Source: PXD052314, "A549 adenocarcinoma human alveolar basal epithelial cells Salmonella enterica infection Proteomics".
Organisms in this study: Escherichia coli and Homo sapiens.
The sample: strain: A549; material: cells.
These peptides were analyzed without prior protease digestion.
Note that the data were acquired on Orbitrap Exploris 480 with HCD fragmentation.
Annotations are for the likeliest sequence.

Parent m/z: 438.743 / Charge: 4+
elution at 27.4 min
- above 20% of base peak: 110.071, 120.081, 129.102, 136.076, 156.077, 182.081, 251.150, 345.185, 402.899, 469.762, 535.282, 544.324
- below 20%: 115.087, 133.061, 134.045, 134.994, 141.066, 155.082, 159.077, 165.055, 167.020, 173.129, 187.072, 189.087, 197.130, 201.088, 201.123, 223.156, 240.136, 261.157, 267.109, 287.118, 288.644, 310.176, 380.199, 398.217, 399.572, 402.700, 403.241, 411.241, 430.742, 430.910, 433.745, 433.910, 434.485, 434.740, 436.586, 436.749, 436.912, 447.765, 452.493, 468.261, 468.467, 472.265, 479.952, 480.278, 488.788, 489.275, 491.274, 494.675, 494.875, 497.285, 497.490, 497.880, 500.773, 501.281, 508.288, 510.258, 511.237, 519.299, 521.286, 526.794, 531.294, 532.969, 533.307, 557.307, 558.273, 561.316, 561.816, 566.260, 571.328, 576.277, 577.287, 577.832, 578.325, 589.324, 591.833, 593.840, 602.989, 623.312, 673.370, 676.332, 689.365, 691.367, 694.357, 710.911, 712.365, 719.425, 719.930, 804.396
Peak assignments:
110.071 imm H
136.076 imm Y
156.077 y1
544.324 b9²⁺
434.485 p-NH3⁴⁺
480.278 b8²⁺
511.237 y4-NH3
434.740 p-NH3⁴⁺ M+1
287.118 y2
533.307 b13³⁺ M+1
561.316 b5
532.969 b13³⁺
ID: RGLAYLREKHQIMH
Probability: 90%
Runners-up: none close
PTMs: none
Formula: C77H126N26O19S
Explained intensity: 24%
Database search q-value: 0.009
Order not shown by the fragments: R1-Y5, L6-E8, H10-I12